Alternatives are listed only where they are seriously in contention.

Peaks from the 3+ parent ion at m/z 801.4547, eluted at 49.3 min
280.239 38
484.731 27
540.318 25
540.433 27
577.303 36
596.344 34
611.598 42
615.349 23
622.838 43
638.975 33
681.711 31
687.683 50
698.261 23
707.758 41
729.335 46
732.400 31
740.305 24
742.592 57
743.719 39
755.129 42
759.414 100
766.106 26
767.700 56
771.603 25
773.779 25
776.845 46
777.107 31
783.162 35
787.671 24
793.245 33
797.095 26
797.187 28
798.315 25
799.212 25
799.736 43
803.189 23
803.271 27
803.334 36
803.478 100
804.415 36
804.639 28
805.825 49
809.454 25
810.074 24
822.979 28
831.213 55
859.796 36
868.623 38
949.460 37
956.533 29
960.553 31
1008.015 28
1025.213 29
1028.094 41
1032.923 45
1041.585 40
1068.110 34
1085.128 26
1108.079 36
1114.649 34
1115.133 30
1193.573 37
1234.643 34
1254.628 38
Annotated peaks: 960.553: y16++ | 596.344: b5 | 759.414: b6 +Y
ID: [Acetyl]-ARNVLYPLYQLGGPQLRVFR
Reliability: 60%
Other possibilities: another sequence or form (prob. 40%)
Measured neutral mass: 2401.342 Da

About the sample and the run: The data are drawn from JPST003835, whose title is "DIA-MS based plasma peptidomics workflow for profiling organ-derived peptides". This one is from Mus musculus. Experimental condition: material: liver; extract: endogenous peptide extract. Enzyme field: none; sample not digested. Instrument of acquisition: timsTOF HT.